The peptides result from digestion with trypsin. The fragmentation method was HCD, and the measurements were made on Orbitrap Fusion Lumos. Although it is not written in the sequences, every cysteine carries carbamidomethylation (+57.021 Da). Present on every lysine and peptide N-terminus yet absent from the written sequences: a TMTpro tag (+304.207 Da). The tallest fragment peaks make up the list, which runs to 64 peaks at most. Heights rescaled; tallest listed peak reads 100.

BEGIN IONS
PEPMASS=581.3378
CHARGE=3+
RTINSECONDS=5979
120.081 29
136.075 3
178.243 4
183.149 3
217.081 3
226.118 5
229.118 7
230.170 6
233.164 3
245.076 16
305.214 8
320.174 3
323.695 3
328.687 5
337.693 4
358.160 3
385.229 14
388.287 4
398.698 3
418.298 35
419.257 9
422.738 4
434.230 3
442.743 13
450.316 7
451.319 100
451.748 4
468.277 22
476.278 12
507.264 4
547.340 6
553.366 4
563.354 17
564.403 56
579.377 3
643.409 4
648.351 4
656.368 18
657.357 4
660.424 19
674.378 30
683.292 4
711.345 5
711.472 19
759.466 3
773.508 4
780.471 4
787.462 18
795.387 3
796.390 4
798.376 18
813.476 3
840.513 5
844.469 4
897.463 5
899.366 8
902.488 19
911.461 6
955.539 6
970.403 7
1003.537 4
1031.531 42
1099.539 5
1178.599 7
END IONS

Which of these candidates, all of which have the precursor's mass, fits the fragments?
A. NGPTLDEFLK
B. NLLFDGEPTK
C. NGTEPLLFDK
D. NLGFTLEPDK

Choice A, NGPTLDEFLK. Matched fragment ions of the b and y series: 12 for A, 2 for B, 3 for C and 2 for D.

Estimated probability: 99%
Annotation: {"y1": 451.32, "y2": 564.40, "y3": 711.47, "y4": 840.51, "y5": 955.54, "b1": 419.26, "b2": 476.28, "b4": 674.38, "b5": 787.46, "b6": 902.49, "b7": 1031.53, "b8": 1178.60, "b4-H2O": 656.37, "b4-NH3": 657.36, "a5": 759.47, "a7": 1003.54, "int DE-CO": 217.08, "int LD": 229.12, "int DE": 245.08, "int LDE": 358.16, "immonium F": 120.08, "cleaved tag": 305.21}